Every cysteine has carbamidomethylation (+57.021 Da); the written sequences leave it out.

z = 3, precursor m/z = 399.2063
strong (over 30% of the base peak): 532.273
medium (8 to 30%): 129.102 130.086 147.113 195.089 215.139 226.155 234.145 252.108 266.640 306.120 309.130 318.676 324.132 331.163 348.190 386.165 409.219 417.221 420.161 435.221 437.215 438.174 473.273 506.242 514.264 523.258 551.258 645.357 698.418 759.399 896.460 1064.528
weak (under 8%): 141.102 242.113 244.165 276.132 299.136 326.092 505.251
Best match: IEGHNIPSNSK
Conf.: 99%
Not ruled out: none close
Calculated monoisotopic mass: 1194.5993 Da; Precursor error: -1.9 ppm; Bonds covered: 8 of 10; Neutral mass: 1194.597 Da; Order not shown by the fragments: I1-G3
Fragment matches: 532.273 -> y5; 438.174 -> int EGHN; 551.258 -> b5; 435.221 -> y4; 129.102 -> y1-H2O; 195.089 -> int GH; 234.145 -> y2; 147.113 -> y1; 324.132 -> int EGH; 309.130 -> int GHN; 896.460 -> y8; 645.357 -> y6; 215.139 -> a2; 759.399 -> y7; 514.264 -> y5-H2O; 348.190 -> y3; 130.086 -> y1-NH3; 437.215 -> b4; 306.120 -> int EGH-H2O; 409.219 -> a4; 386.165 -> int PSNS; 266.640 -> y5(2+); 331.163 -> y3-NH3; 252.108 -> int HN; 299.136 -> int PSN; 276.132 -> b5(2+)

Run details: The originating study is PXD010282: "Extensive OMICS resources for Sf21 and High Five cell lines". Organisms in this study: Spodoptera frugiperda and Trichoplusia ni. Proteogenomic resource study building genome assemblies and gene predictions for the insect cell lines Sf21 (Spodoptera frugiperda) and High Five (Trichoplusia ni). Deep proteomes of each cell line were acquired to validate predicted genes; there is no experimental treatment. Experimental condition: strain: High Five; material: cells; extract: tryptic peptides, high pH reversed-phase prefractionated; method: MaxQuant Andromeda peak list, HCD FTMS. Proteins were cut into peptides with trypsin. The peak lists were processed by MaxQuant, which moves fragments of known charge to their 1+ m/z.